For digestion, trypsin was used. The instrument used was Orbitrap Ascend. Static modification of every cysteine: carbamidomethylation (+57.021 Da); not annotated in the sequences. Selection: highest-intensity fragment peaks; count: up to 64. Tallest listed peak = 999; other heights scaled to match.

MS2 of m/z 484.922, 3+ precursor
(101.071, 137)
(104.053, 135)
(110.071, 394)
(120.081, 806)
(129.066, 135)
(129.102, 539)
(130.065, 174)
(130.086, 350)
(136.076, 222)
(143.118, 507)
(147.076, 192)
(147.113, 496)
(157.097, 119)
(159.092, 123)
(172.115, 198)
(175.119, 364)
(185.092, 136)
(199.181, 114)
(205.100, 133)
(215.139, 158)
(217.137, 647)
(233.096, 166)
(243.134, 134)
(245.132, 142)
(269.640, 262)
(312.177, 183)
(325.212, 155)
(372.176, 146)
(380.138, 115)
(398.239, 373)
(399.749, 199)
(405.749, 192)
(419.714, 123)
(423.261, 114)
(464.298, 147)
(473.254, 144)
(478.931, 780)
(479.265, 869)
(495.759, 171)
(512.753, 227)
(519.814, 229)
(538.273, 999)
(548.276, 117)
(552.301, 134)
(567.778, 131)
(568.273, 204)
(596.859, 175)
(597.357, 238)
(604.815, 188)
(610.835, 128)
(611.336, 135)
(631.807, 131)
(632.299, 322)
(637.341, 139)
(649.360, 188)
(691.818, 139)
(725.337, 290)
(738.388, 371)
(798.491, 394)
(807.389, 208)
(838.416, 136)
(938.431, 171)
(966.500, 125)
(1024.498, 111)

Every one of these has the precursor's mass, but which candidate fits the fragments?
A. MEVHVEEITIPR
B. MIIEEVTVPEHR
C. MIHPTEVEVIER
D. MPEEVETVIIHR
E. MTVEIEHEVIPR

Select B (MIIEEVTVPEHR).

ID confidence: 99%
Fragment assignments: imm M = 104.053; imm H = 110.071; y1 = 175.119; a2 = 217.137; b2 = 245.132; y4 2+ = 269.640; y2 = 312.177; internal IEE = 372.176; y4 = 538.273; y9 2+ = 548.276; y10 2+ = 604.815; y5 = 637.341; y6 = 738.388; y8 = 966.500